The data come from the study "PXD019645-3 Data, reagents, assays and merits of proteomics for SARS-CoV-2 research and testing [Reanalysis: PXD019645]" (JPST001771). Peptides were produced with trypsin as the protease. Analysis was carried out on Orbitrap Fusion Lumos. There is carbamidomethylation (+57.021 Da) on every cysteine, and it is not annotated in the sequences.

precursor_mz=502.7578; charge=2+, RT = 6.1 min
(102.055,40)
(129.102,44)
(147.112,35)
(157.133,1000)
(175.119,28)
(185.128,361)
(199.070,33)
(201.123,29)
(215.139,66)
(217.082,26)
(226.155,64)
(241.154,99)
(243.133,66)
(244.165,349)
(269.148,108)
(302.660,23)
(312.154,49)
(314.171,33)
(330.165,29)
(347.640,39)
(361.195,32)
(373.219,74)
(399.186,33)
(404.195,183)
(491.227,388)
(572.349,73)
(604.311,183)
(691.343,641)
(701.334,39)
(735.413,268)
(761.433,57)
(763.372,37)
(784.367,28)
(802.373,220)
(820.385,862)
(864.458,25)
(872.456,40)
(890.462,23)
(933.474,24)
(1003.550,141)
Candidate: ALESLSCPK (confident, 99%)
Modified residues: only the fixed ones
Mass error: +0.2 ppm
Bond coverage: 8 of 8
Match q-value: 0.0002
Identified fragments: 147.112 -> y1, 244.165 -> y2, 404.195 -> y3, 491.227 -> y4, 604.311 -> y5, 302.660 -> y5(2+), 691.343 -> y6, 820.385 -> y7, 933.474 -> y8, 185.128 -> b2, 314.171 -> b3, 129.102 -> y1-18, 226.155 -> y2-18, 802.373 -> y7-18, 157.133 -> a2, 199.070 -> int(ES-18), 201.123 -> int(SL), 215.139 -> int(LE-28), 217.082 -> int(ES), 243.133 -> int(LE), 312.154 -> int(LES-18), 330.165 -> int(LES), 102.055 -> immonium E